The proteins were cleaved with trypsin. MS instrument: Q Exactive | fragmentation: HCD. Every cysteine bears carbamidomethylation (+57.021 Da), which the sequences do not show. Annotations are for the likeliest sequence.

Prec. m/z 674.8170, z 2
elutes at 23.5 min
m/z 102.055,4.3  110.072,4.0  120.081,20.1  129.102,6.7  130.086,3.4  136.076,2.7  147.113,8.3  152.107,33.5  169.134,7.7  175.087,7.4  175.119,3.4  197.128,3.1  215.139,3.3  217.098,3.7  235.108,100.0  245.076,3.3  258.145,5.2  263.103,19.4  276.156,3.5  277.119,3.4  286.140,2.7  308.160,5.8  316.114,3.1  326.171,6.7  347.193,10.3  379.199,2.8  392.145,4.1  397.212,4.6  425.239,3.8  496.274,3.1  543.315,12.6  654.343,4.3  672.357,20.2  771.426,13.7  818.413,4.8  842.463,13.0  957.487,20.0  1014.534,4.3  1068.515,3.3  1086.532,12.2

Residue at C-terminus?
It is lysine (K).

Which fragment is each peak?
147.113 is y1 +K, 276.156 is y2 +E, 347.193 is y3 +A, 543.315 is y4 +K[+68.0262], 672.357 is y5 +E, 771.426 is y6 +V, 842.463 is y7 +A, 957.487 is y8 +D, 1086.532 is y9 +E, 263.103 is b2 +DF, 392.145 is b3 +E, 129.102 is y1-18, 130.086 is y1-17, 258.145 is y2-18, 654.343 is y5-18, 1068.515 is y9-18, 235.108 is a2, 245.076 is ED internal, 277.119 is FE internal, 286.140 is DAV internal, 308.160 is EK[+68.0262]-18 internal, 316.114 is EDA internal, 326.171 is EK[+68.0262] internal, 425.239 is VEK[+68.0262] internal, 496.274 is AVEK[+68.0262] internal, 102.055 is imm. E, 120.081 is imm. F

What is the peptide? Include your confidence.
1. DFEDAVEK[+68.0262]AEK	0.99

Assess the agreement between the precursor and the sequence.
Computed m/z 674.8170, giving 0.0 ppm error.